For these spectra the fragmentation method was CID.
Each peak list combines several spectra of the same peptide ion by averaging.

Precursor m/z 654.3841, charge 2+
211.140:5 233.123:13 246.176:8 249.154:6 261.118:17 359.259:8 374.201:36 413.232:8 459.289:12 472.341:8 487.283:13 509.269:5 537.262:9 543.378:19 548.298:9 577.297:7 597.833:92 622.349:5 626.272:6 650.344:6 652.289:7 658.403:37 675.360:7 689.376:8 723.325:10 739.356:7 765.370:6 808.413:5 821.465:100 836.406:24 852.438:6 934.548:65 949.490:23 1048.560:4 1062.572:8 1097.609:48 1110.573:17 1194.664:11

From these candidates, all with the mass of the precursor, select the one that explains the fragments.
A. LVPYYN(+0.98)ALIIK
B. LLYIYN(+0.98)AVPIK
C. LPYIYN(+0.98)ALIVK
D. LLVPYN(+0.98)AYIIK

Answer: C
The b and y ion matches total 4 for A, 4 for B, 18 for C and 3 for D.

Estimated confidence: 99%
Fragment ions: 211.140 b2+, 233.123 internal PY-CO, 246.176 y2+, 261.118 internal PY, 359.259 y3+, 374.201 b3+, 413.232 internal N(+0.98)ALI, 459.289 a4+, 472.341 y4+, 487.283 b4+, 537.262 internal PYIY, 543.378 y5+, 597.833 y10++, 622.349 a5+, 650.344 b5+, 652.289 internal PYIYN(+0.98), 658.403 y6+, 723.325 internal PYIYN(+0.98)A, 765.370 b6+, 808.413 a7+, 821.465 y7+, 836.406 b7+, 934.548 y8+, 949.490 b8+, 1062.572 b9+, 1097.609 y9+, 1194.664 y10+